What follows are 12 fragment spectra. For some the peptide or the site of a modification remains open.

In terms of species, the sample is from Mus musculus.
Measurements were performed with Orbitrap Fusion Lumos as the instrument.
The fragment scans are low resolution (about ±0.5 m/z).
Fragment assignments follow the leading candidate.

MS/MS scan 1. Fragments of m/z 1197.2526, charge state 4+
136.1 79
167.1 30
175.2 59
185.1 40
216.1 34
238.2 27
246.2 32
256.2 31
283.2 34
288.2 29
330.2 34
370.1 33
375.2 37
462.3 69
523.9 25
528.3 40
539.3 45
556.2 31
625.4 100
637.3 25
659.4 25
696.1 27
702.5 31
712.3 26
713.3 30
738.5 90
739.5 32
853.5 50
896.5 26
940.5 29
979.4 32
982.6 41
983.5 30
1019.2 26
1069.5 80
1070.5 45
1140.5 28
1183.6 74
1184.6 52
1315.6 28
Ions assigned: nothing assigned
Possible identities: none found
Precursor neutral mass: 4784.981 Da

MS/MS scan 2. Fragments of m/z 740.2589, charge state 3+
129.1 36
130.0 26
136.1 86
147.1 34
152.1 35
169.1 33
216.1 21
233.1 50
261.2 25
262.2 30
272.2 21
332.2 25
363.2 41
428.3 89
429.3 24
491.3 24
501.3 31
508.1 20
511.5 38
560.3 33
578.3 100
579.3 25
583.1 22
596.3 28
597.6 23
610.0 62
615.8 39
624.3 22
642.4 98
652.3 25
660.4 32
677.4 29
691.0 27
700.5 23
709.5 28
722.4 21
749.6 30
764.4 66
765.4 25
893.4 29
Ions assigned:
mz,ion
147.1,y1 +K
262.2,y2 +D
363.2,y3 +T
491.3,y4 +Q
578.3,y5 +S
677.4,y6 +V
764.4,y7 +S
893.4,y8 +E
597.6,y11++ +GDE
261.2,b2 +M[+15.9949]L
332.2,b3 +A
129.1,y1-H2O
660.4,y6-NH3
233.1,a2
560.3,y5-H2O or y10-H2O++
579.3,y5 M+1
765.4,y7 M+1
Possible identities:
- M[+15.9949]LAES[+79.9663]DDS[+79.9663]GDEESVSQTDK: 98%
Modified residues: oxidation on M1, phosphorylation on S5 and phosphorylation on S8
Calculated mass: 2217.7546 Da
Share of listed intensity explained: 42%
Bonds covered: 11 of 18
Protein: Oxysterol-binding protein 1 (Osbp, Q3B7Z2)
Precursor neutral mass: 2217.755 Da
Order not shown by the fragments: M1-L2, E4-S8, G9-E11

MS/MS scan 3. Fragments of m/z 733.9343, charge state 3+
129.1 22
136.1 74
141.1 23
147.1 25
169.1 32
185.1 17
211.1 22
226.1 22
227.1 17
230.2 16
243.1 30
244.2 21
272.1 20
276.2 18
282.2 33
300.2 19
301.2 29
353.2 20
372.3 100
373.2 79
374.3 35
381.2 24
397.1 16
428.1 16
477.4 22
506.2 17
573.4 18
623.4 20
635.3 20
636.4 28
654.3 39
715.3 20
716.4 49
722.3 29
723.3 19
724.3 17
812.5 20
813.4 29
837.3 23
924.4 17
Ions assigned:
mz,ion
147.1,y1 +K
276.2,y2 +E
506.2,y4 +DD
635.3,y5 +E
722.3,y6 +S
837.3,y7 +D
924.4,y8 +S
169.1,b2 +AP
282.2,b3 +L
381.2,b4 +V
129.1,y1-H2O
636.4,b7-H3PO4
716.4,b7-H2O
141.1,a2
353.2,a4
Possible identities:
- APLVAS[+79.9663]DSSSS[+79.9663]GGSDSEDDEK: 15%
- APLVASDSSS[+79.9663]S[+79.9663]GGSDSEDDEK: 10%
- APLVASDSS[+79.9663]SS[+79.9663]GGSDSEDDEK: 10%
- APLVAS[+79.9663]DSSS[+79.9663]SGGSDSEDDEK: 10%
- something else: 55%
Same sequence; the site is what is uncertain.
Precursor neutral mass: 2198.781 Da

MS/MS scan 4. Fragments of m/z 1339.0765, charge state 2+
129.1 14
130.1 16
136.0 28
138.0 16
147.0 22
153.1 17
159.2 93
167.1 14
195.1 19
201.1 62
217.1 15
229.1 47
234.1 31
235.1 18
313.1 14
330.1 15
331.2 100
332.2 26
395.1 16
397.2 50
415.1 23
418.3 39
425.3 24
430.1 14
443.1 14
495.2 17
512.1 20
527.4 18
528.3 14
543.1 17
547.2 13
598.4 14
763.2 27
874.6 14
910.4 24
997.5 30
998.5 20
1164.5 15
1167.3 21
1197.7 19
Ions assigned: nothing assigned
Possible identities: no confident match
Precursor neutral mass: 2676.138 Da

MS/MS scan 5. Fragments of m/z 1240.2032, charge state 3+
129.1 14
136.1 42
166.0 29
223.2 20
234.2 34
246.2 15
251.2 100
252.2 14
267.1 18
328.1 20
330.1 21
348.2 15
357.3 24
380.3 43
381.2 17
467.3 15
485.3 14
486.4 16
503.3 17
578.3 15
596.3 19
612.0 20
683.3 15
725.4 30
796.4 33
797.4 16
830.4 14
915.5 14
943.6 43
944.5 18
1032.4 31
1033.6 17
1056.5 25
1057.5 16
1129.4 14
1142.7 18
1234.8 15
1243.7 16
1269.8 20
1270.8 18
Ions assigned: nothing assigned
Possible identities: no reliable match
Precursor neutral mass: 3717.588 Da

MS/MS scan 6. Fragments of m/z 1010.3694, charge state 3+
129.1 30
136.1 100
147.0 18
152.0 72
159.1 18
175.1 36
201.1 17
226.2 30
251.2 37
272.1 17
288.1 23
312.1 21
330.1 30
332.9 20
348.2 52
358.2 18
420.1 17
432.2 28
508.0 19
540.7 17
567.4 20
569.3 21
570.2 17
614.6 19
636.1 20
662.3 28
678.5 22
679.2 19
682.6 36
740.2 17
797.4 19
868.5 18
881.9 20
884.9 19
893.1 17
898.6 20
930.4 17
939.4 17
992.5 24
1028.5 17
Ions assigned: nothing assigned
Possible identities: no reliable match
Precursor neutral mass: 3028.086 Da

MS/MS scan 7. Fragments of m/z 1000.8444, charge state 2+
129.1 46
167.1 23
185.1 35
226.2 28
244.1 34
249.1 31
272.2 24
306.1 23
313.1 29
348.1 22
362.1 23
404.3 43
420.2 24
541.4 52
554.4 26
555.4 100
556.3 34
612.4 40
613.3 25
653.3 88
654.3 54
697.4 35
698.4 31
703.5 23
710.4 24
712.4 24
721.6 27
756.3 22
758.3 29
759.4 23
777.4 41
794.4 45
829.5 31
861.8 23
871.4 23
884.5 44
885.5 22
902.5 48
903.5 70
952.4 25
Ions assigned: nothing assigned
Possible identities: no reliable match
Precursor neutral mass: 1999.674 Da

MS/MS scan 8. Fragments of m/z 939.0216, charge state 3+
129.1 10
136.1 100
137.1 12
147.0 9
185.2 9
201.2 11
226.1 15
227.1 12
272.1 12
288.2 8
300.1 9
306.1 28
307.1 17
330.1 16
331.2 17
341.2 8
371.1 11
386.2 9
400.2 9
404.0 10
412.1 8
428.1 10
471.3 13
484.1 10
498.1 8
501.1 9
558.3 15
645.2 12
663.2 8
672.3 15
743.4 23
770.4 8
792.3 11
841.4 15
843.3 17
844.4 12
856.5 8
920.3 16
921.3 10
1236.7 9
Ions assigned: nothing assigned
Possible identities: none found
Precursor neutral mass: 2814.043 Da

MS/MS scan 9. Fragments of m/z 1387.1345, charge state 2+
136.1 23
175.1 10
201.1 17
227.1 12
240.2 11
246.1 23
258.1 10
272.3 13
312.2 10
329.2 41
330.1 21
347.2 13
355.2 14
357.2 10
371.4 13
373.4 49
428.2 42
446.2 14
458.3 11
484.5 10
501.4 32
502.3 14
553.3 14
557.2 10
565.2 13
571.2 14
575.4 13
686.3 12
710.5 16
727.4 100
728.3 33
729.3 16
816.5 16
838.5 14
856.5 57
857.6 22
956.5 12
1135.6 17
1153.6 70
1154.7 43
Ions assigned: nothing assigned
Possible identities: unknown
Precursor neutral mass: 2772.254 Da

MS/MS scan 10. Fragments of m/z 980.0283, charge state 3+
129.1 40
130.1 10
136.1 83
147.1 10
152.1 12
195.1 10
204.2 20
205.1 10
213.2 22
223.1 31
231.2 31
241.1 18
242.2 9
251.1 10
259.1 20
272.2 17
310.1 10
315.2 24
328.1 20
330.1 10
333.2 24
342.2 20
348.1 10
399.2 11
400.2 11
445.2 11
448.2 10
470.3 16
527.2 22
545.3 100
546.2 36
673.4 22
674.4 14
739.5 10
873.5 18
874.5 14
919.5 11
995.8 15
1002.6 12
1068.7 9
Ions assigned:
mz,ion
147.1,y1 +K
204.2,y2 +G
333.2,y3 +E
448.2,y4 +D
545.3,y5 +P
673.4,y6 +K
873.5,y8 +SL
1002.6,y9 +E
259.1,b2 +EE
129.1,y1-H2O
315.2,y3-H2O
527.2,y5-H2O
241.1,b2-H2O
328.1,b3-H2O
231.2,a2
136.1,Y immonium
546.2,y5 M+1
Possible identities:
- EESYES[+79.9663]S[+79.9663]GEHES[+79.9663]LTMESLKPDEGK: 15%
- EES[+79.9663]YES[+79.9663]SGEHES[+79.9663]LTMESLKPDEGK: 15%
- EES[+79.9663]YESS[+79.9663]GEHES[+79.9663]LTMESLKPDEGK: 15%
- EES[+79.9663]YES[+79.9663]S[+79.9663]GEHESLTMESLKPDEGK: 10%
- something else: 45%
Same sequence; the site is what is uncertain.
Precursor neutral mass: 2937.063 Da

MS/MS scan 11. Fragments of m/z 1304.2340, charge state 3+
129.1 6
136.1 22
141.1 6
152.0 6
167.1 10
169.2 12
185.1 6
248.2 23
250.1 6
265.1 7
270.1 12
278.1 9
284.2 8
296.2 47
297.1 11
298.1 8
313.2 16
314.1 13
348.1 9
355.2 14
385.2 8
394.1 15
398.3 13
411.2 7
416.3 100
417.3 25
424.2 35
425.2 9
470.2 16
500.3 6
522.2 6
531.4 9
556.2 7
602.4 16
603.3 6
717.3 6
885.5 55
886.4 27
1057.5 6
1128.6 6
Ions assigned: nothing assigned
Possible identities: unidentified
Precursor neutral mass: 3909.680 Da

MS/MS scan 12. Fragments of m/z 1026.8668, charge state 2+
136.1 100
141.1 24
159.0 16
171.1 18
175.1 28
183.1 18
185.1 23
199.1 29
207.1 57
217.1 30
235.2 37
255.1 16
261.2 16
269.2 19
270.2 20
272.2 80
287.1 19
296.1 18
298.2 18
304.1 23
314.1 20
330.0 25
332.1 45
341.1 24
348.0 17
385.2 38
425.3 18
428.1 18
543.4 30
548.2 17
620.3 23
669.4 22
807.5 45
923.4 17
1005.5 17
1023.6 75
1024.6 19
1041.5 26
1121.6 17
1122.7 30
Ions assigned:
mz,ion
175.1,y1 +R
272.2,y2 +P
385.2,y3 +L
543.4,y5 +GT
235.2,b2 +SF
255.1,y2-NH3
669.4,y7-H3PO4
923.4,y9-H3PO4
217.1,b2-H2O
304.1,b3-H2O
548.2,b5-H2O
207.1,a2
Possible identities:
- SFSEDAVT[+79.9663]DSS[+79.9663]GS[+79.9663]GTLPR: 20%
- SFSEDAVT[+79.9663]DS[+79.9663]SGS[+79.9663]GTLPR: 20%
- SFS[+79.9663]EDAVTDS[+79.9663]SGS[+79.9663]GTLPR: 10%
- SFS[+79.9663]EDAVTDSS[+79.9663]GS[+79.9663]GTLPR: 10%
- something else: 40%
Same sequence; the site is what is uncertain.
Precursor neutral mass: 2051.719 Da